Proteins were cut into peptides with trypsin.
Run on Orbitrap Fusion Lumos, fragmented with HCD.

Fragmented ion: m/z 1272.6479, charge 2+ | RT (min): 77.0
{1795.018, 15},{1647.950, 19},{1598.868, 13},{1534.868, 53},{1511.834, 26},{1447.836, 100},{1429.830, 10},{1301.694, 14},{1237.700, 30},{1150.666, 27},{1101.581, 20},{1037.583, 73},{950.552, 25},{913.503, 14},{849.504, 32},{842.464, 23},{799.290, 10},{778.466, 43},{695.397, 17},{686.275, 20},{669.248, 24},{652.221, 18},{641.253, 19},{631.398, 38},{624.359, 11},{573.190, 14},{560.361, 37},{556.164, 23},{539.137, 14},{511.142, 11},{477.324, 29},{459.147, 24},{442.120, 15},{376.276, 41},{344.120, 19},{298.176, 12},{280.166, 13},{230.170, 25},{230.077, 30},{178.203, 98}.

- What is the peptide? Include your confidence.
  NDNDNIFLSPLSISTAFAM[Oxidation]TK[TMT6plex]
Probability: 99%
Could also be: none

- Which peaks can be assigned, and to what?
  * 376.276 = y1
* 477.324 = y2
* 624.359 = y3
* 695.397 = y4
* 842.464 = y5
* 913.503 = y6
* 1101.581 = y8
* 1301.694 = y10
* 1511.834 = y12
* 1598.868 = y13
* 230.077 = b2
* 344.120 = b3
* 459.147 = b4
* 573.190 = b5
* 686.275 = b6
* 560.361 = y3-CH4SO
* 631.398 = y4-CH4SO
* 778.466 = y5-CH4SO
* 849.504 = y6-CH4SO
* 950.552 = y7-CH4SO
* 1037.583 = y8-CH4SO
* 1150.666 = y9-CH4SO
* 1237.700 = y10-CH4SO
* 1447.836 = y12-CH4SO
* 1534.868 = y13-CH4SO
* 1647.950 = y14-CH4SO
* 1795.018 = y15-CH4SO
* 442.120 = b4-NH3
* 556.164 = b5-NH3
* 669.248 = b6-NH3
* 280.166 = LSP-H2O internal
* 298.176 = LSP internal
* 230.170 = cleaved tag